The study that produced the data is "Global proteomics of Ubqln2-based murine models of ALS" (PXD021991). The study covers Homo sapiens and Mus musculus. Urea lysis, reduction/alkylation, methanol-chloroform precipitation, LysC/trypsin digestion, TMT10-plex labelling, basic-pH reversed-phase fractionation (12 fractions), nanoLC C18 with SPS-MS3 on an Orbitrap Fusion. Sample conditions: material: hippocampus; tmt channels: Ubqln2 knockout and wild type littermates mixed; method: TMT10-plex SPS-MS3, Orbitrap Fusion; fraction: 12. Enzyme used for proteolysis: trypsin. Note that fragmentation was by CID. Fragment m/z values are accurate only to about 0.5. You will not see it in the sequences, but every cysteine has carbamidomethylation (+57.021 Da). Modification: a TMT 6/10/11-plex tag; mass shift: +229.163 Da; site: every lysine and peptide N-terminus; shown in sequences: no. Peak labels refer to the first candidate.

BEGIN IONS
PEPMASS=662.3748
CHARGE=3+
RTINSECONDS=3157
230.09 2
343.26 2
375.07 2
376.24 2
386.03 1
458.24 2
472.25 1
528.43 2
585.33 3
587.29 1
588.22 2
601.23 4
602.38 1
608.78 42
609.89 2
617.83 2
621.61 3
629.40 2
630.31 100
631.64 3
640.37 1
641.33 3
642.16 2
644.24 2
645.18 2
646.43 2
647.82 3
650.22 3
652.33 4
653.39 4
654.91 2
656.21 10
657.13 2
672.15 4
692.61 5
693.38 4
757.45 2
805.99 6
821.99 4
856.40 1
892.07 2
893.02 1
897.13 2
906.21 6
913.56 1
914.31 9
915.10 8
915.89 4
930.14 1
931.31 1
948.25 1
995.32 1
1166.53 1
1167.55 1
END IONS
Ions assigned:
585.33,y9²⁺
757.45,y12²⁺
821.99,y13²⁺
805.99,b11²⁺
906.21,b13²⁺
656.21,parent-H2O³⁺
Candidates, best first:
#1 LEESQGGPKPETVR: 99%
Modifications: only the fixed ones | Chemical formula: C80[13C]8H147N21[15N]2O28 | Theoretical neutral mass: 1984.0995 Da | Mass error: +1.5 ppm | Intensity explained: 11% | Protein: GTPase-activating Rap/Ran-GAP domain-like protein 3 (Garnl3, Q3V0G7) | Residues: 962-975 | Species: Mus musculus | Measured neutral mass: 1984.103 Da | Residues the ladder does not order: E3-Q5, G6-E11, T12-V13